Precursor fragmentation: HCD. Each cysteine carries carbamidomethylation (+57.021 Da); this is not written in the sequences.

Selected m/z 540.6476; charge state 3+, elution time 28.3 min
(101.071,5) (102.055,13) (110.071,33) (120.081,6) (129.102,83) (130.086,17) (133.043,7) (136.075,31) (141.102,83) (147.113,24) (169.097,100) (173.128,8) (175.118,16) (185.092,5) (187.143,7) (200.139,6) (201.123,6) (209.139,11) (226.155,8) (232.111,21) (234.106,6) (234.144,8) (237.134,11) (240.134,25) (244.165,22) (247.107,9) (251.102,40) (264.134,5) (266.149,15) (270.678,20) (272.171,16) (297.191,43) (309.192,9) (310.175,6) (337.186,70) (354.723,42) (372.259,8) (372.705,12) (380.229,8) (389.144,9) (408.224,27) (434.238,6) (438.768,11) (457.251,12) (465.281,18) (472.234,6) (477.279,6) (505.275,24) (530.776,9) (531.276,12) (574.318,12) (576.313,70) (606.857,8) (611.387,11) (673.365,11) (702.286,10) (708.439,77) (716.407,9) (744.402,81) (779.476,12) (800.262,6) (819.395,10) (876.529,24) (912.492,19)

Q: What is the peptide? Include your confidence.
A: APAPAPAPAPAPAPAKPK
Probability: 90%
Alternatives: PAAPAPAPAPAPAPAKPK - 5%

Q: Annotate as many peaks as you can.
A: y1-18 = 129.102; y1-17 = 130.086; a2 = 141.102; y1 = 147.113; b2 = 169.097; internal-AK = 200.139; y2-18 = 226.155; b3 = 240.134; y2 = 244.165; internal-PAP = 266.149; y5^2 = 270.678; internal-PAK = 297.191; a4 = 309.192; b4 = 337.186; y7^2 = 354.723; y3 = 372.259; a5 = 380.229; b5 = 408.224; internal-PAPAP = 434.238; y9^2 = 438.768; internal-PAPAK = 465.281; a6 = 477.279; b6 = 505.275; b7 = 576.313; y13^2 = 606.857; y6 = 611.387; b8 = 673.365; y7 = 708.439; a9 = 716.407; b9 = 744.402; y8 = 779.476; y9 = 876.529; b11 = 912.492

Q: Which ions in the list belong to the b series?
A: b2, b3, b4, b5, b6, b7, b8, b9 and b11.

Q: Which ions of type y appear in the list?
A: y1, y2, y3, y5, y6, y7, y8, y9 and y13.

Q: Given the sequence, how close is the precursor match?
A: With a calculated m/z of 540.6471, the error comes to +0.9 ppm.